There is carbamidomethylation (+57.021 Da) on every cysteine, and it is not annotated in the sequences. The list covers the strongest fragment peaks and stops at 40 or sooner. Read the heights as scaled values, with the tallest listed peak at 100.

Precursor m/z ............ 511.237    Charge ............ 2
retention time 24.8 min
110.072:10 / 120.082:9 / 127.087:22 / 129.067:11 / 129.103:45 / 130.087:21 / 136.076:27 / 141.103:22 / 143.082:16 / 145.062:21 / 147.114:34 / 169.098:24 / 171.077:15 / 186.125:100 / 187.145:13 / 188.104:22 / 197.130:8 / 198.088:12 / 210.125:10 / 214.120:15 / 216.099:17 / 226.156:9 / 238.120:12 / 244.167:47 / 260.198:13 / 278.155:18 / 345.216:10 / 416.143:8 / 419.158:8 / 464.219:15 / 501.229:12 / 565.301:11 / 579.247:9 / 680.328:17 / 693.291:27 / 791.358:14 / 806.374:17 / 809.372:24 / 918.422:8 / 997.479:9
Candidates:
#1 NTINDGEMK	high, 99%
Molecular formula: C40H68N12O17S; Theoretical neutral mass: 1020.4546 Da; Explained intensity: 32%; Bond coverage: 6 of 8; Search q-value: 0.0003; Protein match: Heat shock protein HSP70 (HSP70, P41797); Organism: Candida albicans; Residues the ladder does not order: N1-T2, G6-E7
Fragment annotation:
110.072:10 ? / 120.082:9 ? / 127.087:22 ? / 129.067:11 ? / 129.103:45 y(1)-H2O / 130.087:21 y(1)-NH3 / 136.076:27 ? / 141.103:22 ? / 143.082:16 ? / 145.062:21 ? / 147.114:34 y(1) / 169.098:24 ? / 171.077:15 ? / 186.125:100 ? / 187.145:13 ? / 188.104:22 a(2) / 197.130:8 ? / 198.088:12 b(2)-H2O / 210.125:10 ? / 214.120:15 ? / 216.099:17 b(2) / 226.156:9 ? / 238.120:12 ? / 244.167:47 ? / 260.198:13 ? / 278.155:18 y(2) / 345.216:10 ? / 416.143:8 NDGE internal / 419.158:8 ? / 464.219:15 y(4) / 501.229:12 ? / 565.301:11 ? / 579.247:9 y(5) / 680.328:17 ? / 693.291:27 y(6) / 791.358:14 ? / 806.374:17 y(7) / 809.372:24 ? / 918.422:8 ? / 997.479:9 ?

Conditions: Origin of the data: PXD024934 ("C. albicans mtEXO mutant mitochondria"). The sample analysed here came from Candida albicans. Sample details: material: isolated mitochondria; extract: FASP trypsin digest. Enzymatic digestion was performed using trypsin. MS/MS on LTQ Orbitrap Elite, fragmentation by HCD.